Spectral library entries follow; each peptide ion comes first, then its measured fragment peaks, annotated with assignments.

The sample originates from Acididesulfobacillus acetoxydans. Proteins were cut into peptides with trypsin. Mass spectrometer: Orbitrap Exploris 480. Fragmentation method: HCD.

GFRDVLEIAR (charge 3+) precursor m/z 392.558
102.06 97 Imm-E, 120.08 130 Imm-F, 129.10 116, 175.12 258 y1, 215.14 101, 229.13 86 y2-NH3, 246.16 111 y2, 272.65 94
274.15 182, 314.76 77, 314.99 71, 330.70 195, 359.24 420 y3, 470.28 172 y4-H2O, 476.23 260 b4, 488.29 1000 y4
547.30 133, 575.29 168, 601.37 168 y5, 688.40 121
Reliability: 99%

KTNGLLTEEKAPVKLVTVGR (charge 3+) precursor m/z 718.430
129.10 1000, 136.08 256, 175.12 235 y1, 212.10 191, 307.18 116, 308.16 125, 325.19 406, 352.19 125
386.76 113 y7^2, 432.26 161 y4, 484.82 388 y9^2, 514.30 102 b5, 519.29 288, 531.32 216 y5, 580.31 112, 593.33 222 b11^2
627.38 146 b6, 632.37 138, 644.41 271 y6, 648.91 187 y12^2, 660.85 446, 661.34 418, 677.36 148, 686.36 239
698.09 125, 701.33 108, 708.85 187, 709.35 474, 712.42 250 parent-H2O^3, 712.76 484 parent-NH3^3, 746.42 207 b14-H2O^2, 755.42 109 b14^2
763.95 171 y14^2, 764.45 176 y14^2 iso1, 772.50 221 y7, 820.49 226 y15^2, 846.03 135, 846.38 158, 857.46 170 b8, 875.44 301
905.54 138 y17^2, 962.51 394, 963.06 332, 963.50 589, 968.63 781 y9, 986.51 228 b9, 987.53 101, 996.62 136
1004.57 125 y19-NH3^2, 1013.09 405 y19^2, 1039.66 216 y10, 1045.52 213, 1046.55 567, 1109.53 204, 1110.53 723, 1111.52 410
1112.56 101, 1114.59 112 b10, 1160.61 126, 1175.58 122, 1185.65 202 b11, 1223.60 131, 1224.61 132, 1397.79 223
Reliability: 99%